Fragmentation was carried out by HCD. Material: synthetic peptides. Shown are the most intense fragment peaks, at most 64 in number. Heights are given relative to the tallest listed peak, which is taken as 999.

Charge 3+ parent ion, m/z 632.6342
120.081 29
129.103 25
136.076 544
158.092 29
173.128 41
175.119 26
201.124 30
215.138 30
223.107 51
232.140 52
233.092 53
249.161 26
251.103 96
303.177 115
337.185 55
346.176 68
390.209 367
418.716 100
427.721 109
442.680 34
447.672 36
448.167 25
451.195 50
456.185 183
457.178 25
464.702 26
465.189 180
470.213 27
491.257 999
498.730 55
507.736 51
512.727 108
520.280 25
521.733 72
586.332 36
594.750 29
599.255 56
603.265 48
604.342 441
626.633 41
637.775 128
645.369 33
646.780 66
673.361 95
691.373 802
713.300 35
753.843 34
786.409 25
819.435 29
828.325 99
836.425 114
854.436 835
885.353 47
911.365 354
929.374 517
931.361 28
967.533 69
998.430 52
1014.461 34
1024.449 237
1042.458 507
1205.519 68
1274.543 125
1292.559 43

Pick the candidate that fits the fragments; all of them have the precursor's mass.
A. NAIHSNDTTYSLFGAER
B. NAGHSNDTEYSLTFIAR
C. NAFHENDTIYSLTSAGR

C, that is, NAFHENDTIYSLTSAGR.

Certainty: almost certain
Labelled peaks: 120.081 (immonium F), 136.076 (immonium Y), 158.092 (a2), 173.128 (internal SL-CO), 175.119 (y1), 201.124 (internal SL), 215.138 (internal TI), 223.107 (internal YS-CO), 232.140 (y2), 233.092 (internal YS-H2O), 251.103 (internal YS), 303.177 (y3), 337.185 (y7-H2O(2+)), 390.209 (y4), 418.716 (y8-H2O(2+)), 427.721 (y8(2+)), 456.185 (b8-H2O(2+)), 465.189 (b8(2+)), 470.213 (b4), 491.257 (y5), 512.727 (b9-H2O(2+)), 521.733 (b9(2+)), 586.332 (y6-H2O), 594.750 (b10-NH3(2+)), 599.255 (b5), 603.265 (b10(2+)), 604.342 (y6), 626.633 (p-H2O(3+)), 637.775 (b11-H2O(2+)), 646.780 (b11(2+)), 673.361 (y7-H2O), 691.373 (y7), 713.300 (b6), 753.843 (b13(2+)), 828.325 (b7), 836.425 (y8-H2O), 854.436 (y8), 911.365 (b8-H2O), 929.374 (b8), 1014.461 (a9), 1024.449 (b9-H2O), 1042.458 (b9), 1205.519 (b10), 1274.543 (b11-H2O), 1292.559 (b11)